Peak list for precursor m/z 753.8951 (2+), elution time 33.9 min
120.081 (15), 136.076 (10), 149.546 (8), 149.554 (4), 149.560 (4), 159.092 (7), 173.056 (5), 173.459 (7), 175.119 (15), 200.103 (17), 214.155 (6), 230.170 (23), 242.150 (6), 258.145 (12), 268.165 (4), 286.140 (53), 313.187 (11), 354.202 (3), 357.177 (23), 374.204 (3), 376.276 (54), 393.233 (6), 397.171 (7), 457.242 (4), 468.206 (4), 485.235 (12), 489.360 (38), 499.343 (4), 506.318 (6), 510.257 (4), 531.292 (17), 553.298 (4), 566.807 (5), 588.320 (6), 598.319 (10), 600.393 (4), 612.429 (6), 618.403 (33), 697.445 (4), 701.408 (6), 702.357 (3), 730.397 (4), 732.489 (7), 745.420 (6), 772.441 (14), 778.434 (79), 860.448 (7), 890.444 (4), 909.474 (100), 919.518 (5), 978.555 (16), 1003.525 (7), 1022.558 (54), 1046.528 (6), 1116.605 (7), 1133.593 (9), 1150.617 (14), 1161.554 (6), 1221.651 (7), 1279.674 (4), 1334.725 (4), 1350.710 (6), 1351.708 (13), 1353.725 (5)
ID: DGLAQLMC[Carbamidomethyl]ELK[TMT6plex]
Assignment confidence: 99%
Elemental formula: C61[13C]4H112N15[15N]O20S2
Calculated mass: 1505.7785 Da
Error: -1.9 ppm
Backbone bonds with an ion: 9 of 10
Precursor neutral mass: 1505.776 Da
Annotation: 173.06 b2, 200.10 internal-AQ, 214.16 internal-QL-CO, 230.17 tag ion, 242.15 internal-QL, 258.15 a3, 286.14 b3, 313.19 internal-LAQ, 357.18 b4, 376.28 y1, 457.24 a5, 468.21 b5-NH3, 485.24 b5, 489.36 y2, 566.81 y7-H2O 2+, 598.32 b6, 600.39 y3-H2O, 618.40 y3, 778.43 y4, 909.47 y5, 1022.56 y6, 1133.59 y7-NH3, 1150.62 y7, 1221.65 y8

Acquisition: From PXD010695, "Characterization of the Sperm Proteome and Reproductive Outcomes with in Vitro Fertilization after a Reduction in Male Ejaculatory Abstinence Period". Taxonomy: Homo sapiens. Conditions of this sample: material: sperm from semen; clinical group: normal. Digestion: trypsin. These are HCD spectra acquired on Orbitrap Fusion.